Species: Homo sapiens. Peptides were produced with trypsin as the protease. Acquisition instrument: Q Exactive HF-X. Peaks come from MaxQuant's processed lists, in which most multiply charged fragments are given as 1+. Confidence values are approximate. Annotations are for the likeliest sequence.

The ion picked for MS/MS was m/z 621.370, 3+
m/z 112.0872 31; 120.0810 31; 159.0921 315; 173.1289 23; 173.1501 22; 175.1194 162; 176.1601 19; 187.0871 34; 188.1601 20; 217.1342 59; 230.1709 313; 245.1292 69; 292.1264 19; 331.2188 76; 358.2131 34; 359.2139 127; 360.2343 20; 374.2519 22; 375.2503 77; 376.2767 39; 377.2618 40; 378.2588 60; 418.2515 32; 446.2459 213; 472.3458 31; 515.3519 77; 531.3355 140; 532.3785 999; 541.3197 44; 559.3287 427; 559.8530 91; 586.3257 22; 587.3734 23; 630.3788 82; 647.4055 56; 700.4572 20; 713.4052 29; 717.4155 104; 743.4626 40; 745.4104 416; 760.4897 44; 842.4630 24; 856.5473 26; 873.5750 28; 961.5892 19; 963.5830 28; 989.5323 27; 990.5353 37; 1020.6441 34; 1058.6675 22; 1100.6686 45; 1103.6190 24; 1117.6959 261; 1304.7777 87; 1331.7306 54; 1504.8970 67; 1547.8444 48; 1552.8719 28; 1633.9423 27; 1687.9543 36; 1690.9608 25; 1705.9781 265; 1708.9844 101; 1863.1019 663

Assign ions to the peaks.
175.1194  y1 +R
532.3785  y2 +K(+229.16)
647.4055  y3 +D
760.4897  y4 +I
873.5750  y5 +L
1020.6441  y6 +F
1117.6959  y7 +P
359.2139  b1 +(+229.16)-E
446.2459  b2 +S
559.3287  b3 +L
745.4104  b4 +W
842.4630  b5 +P
989.5323  b6 +F
515.3519  y2-NH3
630.3788  y3-NH3
743.4626  y4-NH3
856.5473  y5-NH3
1100.6686  y7-NH3
541.3197  b3-H2O
331.2188  a1
418.2515  a2
531.3355  a3
717.4155  a4
217.1342  internal-PF-CO
245.1292  internal-PF
358.2131  internal-PFL
586.3257  internal-PFLID
112.0872  immonium R-NH3
120.0810  immonium F
159.0921  immonium W
230.1709  tag ion

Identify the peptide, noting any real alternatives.
  (+229.16)-ESLWPFLIDK(+229.16)R (99%)

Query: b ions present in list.
b1, b2, b3, b4, b5 and b6.

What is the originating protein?
Methionine adenosyltransferase 2 subunit beta (MAT2B, Q9NZL9), residues 317 to 327.

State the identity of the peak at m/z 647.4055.
The ion at m/z 647.4055 is y3, corresponding to the last 3 residues (DKR), charge 1+.

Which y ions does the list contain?
y1, y2, y3, y4, y5, y6 and y7.